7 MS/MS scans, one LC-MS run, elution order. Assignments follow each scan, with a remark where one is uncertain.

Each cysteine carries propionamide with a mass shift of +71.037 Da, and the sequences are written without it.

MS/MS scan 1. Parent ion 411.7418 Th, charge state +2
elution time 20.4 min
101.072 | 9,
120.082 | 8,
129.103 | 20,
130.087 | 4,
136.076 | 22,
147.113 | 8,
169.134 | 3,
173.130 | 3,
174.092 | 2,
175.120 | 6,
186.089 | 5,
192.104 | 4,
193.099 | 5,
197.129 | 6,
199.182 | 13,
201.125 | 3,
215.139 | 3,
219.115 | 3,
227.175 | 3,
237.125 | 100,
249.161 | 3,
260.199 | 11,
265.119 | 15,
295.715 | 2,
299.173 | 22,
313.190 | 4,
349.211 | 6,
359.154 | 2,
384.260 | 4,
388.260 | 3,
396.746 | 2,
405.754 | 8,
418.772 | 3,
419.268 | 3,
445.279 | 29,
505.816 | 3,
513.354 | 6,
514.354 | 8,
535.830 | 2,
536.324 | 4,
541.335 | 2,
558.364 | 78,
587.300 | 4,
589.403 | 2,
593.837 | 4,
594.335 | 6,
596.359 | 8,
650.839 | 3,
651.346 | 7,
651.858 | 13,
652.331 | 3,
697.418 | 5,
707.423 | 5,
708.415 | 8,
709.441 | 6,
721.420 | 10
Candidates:
1) TYLGQLK (99%)
Neutral mass: 821.469 Da
Annotated peaks: 101.072 = Imm-Q, 129.103 = y1-18, 130.087 = y1-17, 136.076 = Imm-Y, 147.113 = y1, 186.089 = int(GQ), 237.125 = a2, 260.199 = y2, 265.119 = b2, 299.173 = int(LGQ), 388.260 = y3, 445.279 = y4, 541.335 = y5-17, 558.364 = y5, 721.420 = y6

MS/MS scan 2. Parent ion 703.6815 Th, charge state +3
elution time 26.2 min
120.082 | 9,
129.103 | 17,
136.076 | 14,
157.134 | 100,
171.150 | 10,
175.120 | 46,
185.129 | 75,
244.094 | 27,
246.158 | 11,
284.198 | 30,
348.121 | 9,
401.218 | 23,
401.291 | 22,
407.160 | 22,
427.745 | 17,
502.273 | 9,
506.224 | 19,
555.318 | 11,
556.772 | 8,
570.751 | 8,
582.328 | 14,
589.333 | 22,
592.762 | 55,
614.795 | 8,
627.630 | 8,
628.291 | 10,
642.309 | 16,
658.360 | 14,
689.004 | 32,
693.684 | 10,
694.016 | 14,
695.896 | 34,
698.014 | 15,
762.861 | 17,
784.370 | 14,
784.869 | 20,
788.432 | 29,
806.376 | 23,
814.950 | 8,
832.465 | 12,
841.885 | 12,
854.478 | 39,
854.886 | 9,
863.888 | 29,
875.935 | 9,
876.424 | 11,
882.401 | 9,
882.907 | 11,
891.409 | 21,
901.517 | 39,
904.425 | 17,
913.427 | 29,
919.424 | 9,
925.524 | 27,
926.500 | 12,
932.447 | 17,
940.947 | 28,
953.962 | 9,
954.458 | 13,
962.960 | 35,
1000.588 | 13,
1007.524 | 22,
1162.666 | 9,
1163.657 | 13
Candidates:
1) AIVVDSPTTFDAPVKEPER, carrying a calcium ion in place of two protons (+37.947 Da) at an undetermined site (90%)
Neutral mass: 2108.023 Da
Annotated peaks: 120.082 = Imm-F, 157.134 = a2, 175.120 = y1, 185.129 = b2, 284.198 = b3, 401.218 = y3, 427.745 = y7^2+, 642.309 = y17^3+, 658.360 = y5, 698.014 = precursor-17^3+, 762.861 = y13^2+, 806.376 = y14^2+, 854.478 = y7, 854.886 = y15-18^2+, 863.888 = y15^2+, 904.425 = y16-18^2+, 913.427 = y16^2+, 925.524 = y8, 953.962 = y17-18^2+, 954.458 = y17-17^2+, 962.960 = y17^2+

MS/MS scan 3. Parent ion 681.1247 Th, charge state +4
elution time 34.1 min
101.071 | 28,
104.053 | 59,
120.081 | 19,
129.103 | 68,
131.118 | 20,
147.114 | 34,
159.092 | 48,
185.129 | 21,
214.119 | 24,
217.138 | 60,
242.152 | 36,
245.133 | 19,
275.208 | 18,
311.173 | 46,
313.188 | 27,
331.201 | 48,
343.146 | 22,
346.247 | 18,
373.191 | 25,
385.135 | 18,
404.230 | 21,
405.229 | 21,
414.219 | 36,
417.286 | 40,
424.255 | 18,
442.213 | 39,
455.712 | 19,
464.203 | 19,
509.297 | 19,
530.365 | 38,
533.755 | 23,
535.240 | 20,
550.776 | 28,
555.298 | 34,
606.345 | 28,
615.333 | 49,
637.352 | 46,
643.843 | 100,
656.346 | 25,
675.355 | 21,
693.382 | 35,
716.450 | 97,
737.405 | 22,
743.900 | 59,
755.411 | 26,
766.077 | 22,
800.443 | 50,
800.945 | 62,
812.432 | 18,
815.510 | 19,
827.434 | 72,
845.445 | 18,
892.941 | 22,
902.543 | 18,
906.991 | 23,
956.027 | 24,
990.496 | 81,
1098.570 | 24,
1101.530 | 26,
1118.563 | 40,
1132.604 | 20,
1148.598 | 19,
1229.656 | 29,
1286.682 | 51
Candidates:
1) IQAIVNELNGEKIDVIKWNPDPSK picked at isotope +1 (55%)
Neutral mass: 2720.470 Da (M+1 peak)
Annotated peaks: 101.071 = Imm-Q, 129.103 = y1-18, 147.114 = y1, 159.092 = Imm-W, 242.152 = b2, 313.188 = b3, 331.201 = y3, 1098.570 = y19^2+

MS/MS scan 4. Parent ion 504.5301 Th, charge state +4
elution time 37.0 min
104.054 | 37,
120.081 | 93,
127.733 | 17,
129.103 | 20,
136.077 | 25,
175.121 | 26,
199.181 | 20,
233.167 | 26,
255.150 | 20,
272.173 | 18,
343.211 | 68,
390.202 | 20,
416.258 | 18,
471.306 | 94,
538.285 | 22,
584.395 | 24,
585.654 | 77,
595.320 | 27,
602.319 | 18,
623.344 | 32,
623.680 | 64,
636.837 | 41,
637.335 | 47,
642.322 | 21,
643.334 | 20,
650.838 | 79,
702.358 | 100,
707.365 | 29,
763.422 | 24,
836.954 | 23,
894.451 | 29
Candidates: no confident match
Neutral mass: 2014.091 Da

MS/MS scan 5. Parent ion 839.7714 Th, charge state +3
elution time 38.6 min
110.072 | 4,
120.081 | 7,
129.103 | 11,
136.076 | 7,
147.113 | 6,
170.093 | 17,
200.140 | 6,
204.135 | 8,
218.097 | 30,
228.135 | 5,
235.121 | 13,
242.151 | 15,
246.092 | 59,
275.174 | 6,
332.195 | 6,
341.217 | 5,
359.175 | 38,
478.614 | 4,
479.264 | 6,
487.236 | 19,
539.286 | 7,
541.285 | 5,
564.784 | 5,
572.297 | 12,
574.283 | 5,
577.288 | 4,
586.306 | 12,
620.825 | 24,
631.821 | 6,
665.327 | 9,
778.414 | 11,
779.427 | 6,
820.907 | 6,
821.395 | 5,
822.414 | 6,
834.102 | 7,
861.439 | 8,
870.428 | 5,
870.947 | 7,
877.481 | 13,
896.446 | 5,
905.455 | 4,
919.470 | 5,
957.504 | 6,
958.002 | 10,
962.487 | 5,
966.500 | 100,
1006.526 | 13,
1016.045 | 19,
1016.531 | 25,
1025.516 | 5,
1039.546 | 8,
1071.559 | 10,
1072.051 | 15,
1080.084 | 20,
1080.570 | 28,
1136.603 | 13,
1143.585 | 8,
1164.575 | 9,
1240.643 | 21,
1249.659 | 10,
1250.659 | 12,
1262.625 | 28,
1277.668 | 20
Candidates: unidentified
Neutral mass: 2516.292 Da

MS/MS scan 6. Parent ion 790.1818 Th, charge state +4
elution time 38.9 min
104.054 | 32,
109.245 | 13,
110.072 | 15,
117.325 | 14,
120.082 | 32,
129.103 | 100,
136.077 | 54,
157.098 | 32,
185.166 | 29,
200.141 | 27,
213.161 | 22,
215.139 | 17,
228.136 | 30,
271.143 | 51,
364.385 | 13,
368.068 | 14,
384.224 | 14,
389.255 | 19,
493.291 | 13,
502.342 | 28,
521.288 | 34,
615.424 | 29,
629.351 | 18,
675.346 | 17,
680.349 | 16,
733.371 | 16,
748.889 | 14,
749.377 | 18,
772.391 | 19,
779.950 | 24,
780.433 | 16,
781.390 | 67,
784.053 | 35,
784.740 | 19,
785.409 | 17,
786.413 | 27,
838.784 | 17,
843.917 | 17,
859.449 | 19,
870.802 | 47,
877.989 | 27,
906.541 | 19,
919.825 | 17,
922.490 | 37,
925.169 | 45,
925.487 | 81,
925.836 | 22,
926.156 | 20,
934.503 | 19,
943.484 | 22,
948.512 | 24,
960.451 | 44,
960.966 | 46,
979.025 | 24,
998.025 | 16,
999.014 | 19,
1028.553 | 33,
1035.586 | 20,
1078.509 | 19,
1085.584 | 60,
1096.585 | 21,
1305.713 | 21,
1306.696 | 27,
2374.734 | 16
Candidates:
1) GVNIYPGQVDHVLKVTEGAGSEYQIILTR picked at isotope +1 (90%)
Neutral mass: 3156.698 Da (M+1 peak)
Annotated peaks: 110.072 = Imm-H, 129.103 = a2, 136.077 = Imm-Y, 157.098 = b2, 271.143 = b3, 384.224 = b4, 389.255 = y3, 502.342 = y4, 615.424 = y5, 785.409 = precursor-18^4+, 870.802 = y24^3+, 906.541 = y7, 925.169 = y25^3+, 925.487 = b17^2+, 1035.586 = y8, 1305.713 = y24^2+

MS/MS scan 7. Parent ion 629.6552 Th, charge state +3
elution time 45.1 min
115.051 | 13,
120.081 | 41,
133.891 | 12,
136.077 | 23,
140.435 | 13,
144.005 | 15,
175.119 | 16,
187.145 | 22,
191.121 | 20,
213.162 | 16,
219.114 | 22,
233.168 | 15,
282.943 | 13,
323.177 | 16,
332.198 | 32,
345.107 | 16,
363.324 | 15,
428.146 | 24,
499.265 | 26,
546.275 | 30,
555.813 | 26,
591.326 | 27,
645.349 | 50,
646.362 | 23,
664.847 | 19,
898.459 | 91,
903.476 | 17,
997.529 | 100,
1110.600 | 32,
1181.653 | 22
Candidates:
1) GGDDTLFALVD[-18.0106]GVVSFHR (85%)
Neutral mass: 1885.944 Da
Annotated peaks: 115.051 = b2, 120.081 = Imm-F, 175.119 = y1, 213.162 = int(LV), 219.114 = int(FA), 323.177 = y5^2+, 332.198 = int(LFA), 345.107 = b4, 428.146 = b5-18, 499.265 = y9^2+, 546.275 = y4, 555.813 = y10^2+, 591.326 = y11^2+, 645.349 = y5, 664.847 = y12^2+, 898.459 = y8, 997.529 = y9, 1110.600 = y10, 1181.653 = y11

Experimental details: Sample source (organism): Desulfofundulus sp. TPOSR. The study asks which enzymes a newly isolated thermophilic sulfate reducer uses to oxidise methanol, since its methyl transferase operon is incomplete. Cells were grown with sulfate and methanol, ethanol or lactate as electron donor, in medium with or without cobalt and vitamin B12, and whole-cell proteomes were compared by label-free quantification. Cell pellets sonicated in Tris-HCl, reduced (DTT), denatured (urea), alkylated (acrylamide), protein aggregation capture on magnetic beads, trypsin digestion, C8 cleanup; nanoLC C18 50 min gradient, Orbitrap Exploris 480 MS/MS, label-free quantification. Recorded for this sample: strain: TPOSR (DSM 110707); genome: GCF_011393055.1; material: cells; treatment: lactate (20 mM) as electron donor; time: mid-exponential phase. The enzyme used for digestion was trypsin. The peptide ions were fragmented by HCD; the mass spectrometer was Orbitrap Exploris 480.